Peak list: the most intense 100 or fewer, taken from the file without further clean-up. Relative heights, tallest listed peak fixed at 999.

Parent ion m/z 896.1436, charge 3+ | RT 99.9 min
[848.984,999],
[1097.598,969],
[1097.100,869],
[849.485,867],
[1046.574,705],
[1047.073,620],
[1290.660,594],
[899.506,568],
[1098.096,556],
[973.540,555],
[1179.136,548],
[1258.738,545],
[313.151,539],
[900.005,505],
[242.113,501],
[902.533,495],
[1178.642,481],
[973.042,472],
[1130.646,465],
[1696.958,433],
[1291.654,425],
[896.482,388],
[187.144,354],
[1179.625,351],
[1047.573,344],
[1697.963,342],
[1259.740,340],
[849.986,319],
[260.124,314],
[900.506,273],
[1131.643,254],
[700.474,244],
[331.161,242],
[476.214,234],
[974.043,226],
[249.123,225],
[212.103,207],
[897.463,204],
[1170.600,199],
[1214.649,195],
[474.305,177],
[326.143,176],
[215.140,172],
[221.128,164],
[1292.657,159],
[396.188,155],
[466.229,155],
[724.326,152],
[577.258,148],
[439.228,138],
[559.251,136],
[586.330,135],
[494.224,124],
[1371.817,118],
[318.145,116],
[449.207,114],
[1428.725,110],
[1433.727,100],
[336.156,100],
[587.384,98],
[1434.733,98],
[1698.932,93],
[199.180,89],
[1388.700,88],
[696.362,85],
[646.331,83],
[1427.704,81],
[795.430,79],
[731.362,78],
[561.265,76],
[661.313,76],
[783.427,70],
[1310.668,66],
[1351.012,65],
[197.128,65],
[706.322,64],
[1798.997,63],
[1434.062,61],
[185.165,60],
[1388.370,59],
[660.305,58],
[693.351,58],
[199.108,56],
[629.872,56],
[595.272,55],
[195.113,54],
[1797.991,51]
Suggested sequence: TGTAYTFFTPNNIKQ(deam)VSDLISVLR [98%]
Mods: deamidation on Q15
Theoretical neutral mass: 2685.4014 Da
Precursor mass error: +2.8 ppm
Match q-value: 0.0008
Protein match: Probable ATP-dependent RNA helicase DDX5 (Ddx5, Q61656)
Order not shown by the fragments: T1-T3, P10-N12, Q15-V16, S17-D18, S21-R24
Peak annotations:
474.305	y4
587.384	y5
700.474	y6
902.533	y8
1130.646	y10
1258.738	y11
629.872	y11 2+
1371.817	y12
1696.958	y15
848.984	y15 2+
1797.991	y16
899.506	y16 2+
973.042	y17 2+
1046.574	y18 2+
1097.100	y19 2+
1178.642	y20 2+
260.124	b3
331.161	b4
494.224	b5
595.272	b6
242.113	b3-H2O
313.151	b4-H2O
476.214	b5-H2O
577.258	b6-H2O
724.326	b7-H2O
466.229	a5
199.108	internal TP
212.103	internal PN
221.128	internal TF-CO
249.123	internal TF
318.145	internal TAY-H2O
326.143	internal PNN
336.156	internal TAY
439.228	internal PNNI
849.485	y15 2+ M+1
849.986	y15 2+ M+2
900.005	y16 2+ M+1
900.506	y16 2+ M+2
973.540	y17 2+ M+1
974.043	y17 2+ M+2
1047.073	y18 2+ M+1
1047.573	y18 2+ M+2
1097.598	y19 2+ M+1
1098.096	y19 2+ M+2
1131.643	y10 M+1
1179.136	y20 2+ M+1
1259.740	y11 M+1
1697.963	y15 M+1
1798.997	y16 M+1

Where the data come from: This sample is of Mus musculus origin. Sample details: material: nuclear extract; extract: GFP-trap immunoprecipitate. Enzyme used for proteolysis: trypsin. Peptides were fragmented with HCD and the spectra were recorded on Q Exactive HF-X.